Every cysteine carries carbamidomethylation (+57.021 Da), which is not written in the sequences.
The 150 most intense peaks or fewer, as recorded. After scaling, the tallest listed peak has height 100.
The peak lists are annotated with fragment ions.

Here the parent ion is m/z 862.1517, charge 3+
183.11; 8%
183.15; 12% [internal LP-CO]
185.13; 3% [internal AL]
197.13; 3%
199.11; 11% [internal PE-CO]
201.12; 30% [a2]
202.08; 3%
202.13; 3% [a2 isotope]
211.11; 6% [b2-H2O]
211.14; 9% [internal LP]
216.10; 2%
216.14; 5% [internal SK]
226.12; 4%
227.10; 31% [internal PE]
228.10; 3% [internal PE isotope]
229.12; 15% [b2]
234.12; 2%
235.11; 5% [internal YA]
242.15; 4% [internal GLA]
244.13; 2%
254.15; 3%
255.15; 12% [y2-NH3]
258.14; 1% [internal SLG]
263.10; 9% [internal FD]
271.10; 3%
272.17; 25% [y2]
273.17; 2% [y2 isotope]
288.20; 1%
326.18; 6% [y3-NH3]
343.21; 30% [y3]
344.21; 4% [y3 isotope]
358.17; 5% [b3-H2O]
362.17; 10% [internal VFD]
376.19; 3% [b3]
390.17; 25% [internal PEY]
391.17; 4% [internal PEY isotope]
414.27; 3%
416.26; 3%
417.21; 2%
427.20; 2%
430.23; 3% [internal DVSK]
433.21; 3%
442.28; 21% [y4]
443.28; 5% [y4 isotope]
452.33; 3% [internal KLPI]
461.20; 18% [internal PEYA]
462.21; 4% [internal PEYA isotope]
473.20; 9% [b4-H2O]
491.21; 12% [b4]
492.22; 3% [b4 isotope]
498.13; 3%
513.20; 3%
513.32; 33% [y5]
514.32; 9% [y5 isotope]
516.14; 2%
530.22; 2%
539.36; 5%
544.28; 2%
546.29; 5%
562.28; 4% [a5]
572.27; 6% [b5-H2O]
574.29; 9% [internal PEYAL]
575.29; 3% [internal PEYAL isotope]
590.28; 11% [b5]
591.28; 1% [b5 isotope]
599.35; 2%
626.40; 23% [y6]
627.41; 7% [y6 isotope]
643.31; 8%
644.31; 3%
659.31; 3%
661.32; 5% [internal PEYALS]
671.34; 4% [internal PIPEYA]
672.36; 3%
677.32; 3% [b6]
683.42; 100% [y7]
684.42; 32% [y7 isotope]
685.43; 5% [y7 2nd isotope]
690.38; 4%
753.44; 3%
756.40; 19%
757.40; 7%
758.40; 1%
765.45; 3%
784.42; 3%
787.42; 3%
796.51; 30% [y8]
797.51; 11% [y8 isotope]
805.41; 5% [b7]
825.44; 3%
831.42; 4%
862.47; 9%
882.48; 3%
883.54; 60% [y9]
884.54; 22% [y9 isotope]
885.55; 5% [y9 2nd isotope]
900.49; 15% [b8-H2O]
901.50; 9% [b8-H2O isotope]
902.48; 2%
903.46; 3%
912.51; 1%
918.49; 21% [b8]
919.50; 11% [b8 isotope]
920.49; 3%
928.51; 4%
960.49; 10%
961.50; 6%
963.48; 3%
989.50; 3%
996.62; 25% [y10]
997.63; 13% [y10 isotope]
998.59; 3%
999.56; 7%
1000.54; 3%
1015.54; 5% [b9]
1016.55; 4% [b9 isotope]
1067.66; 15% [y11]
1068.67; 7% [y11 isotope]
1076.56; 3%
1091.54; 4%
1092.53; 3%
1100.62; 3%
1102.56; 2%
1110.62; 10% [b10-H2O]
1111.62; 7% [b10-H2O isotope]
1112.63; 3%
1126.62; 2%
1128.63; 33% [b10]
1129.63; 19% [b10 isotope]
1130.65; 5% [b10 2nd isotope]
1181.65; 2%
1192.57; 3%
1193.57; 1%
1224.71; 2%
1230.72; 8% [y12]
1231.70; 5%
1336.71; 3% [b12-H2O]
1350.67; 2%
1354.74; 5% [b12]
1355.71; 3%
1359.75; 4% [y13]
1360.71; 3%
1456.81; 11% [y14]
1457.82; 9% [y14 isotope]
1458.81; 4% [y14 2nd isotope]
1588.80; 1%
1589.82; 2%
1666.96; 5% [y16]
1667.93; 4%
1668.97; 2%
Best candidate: EVFDVSKLPIPEYALSLGLAVAPR
Confidence: 99%
Alternatives: none
Calculated monoisotopic mass: 2583.4312 Da; Share of listed intensity explained: 80%; Bonds covered: 21 of 23; Source protein: Probable ATP-dependent RNA helicase DDX10 (DDX10, Q13206); Species: Homo sapiens; Neutral mass: 2583.433 Da
Probable co-eluting peptide: NSSLAEFVQSLSQTMGFPQDQIR (3+, m/z 861.76): 202.08 is b2 | 288.20 is y2 | 416.26 is y3 | 756.40 is y6 | 960.49 is y8 | 1192.57 is y10

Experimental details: Species sampled: Homo sapiens. Sample details: material: cell line; strain: OVCAR5. Cleavage enzyme: trypsin. Fragmentation: HCD.